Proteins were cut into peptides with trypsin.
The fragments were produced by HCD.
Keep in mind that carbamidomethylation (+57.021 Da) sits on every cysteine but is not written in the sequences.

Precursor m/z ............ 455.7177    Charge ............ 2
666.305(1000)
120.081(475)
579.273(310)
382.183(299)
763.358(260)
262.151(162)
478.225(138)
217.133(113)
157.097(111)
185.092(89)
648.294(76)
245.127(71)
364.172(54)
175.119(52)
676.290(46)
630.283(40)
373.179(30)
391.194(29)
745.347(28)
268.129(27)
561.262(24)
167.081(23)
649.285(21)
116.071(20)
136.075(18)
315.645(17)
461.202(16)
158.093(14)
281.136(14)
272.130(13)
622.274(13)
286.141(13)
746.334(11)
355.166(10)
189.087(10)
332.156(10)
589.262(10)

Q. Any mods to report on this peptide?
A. No.

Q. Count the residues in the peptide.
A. The peptide has 8 residues.

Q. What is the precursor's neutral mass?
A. 909.421 Da, from (m/z − 1.00728) × 2.

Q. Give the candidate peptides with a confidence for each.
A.
1. FPSTSESR | 99%

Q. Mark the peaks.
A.
y1+	175.119
y2+	262.151
y3+	391.194
y4+	478.225
y5+	579.273
y6+	666.305
y7+	763.358
y7++	382.183
b2+	245.127
b6+	649.285
y1-NH3+	158.093
y3-H2O+	373.179
y4-NH3+	461.202
y5-H2O+	561.262
y5-H2O++	281.136
y6-H2O+	648.294
y7-H2O+	745.347
y7-NH3+	746.334
a2+	217.133
internal-PS-CO	157.097
internal-PS-H2O	167.081
internal-PS	185.092
internal-ST	189.087
internal-PST-H2O	268.129
internal-PST	286.141
immonium F	120.081

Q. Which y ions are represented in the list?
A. y1, y2, y3, y4, y5, y6 and y7.

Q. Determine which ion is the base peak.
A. What appears at m/z 666.305 is y6+, namely the last 6 residues (STSESR), charge 1+.

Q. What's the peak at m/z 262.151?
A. That's y2+ at m/z 262.151, in other words the last 2 residues (SR), charge 1+.

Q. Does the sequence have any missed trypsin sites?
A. No missed sites.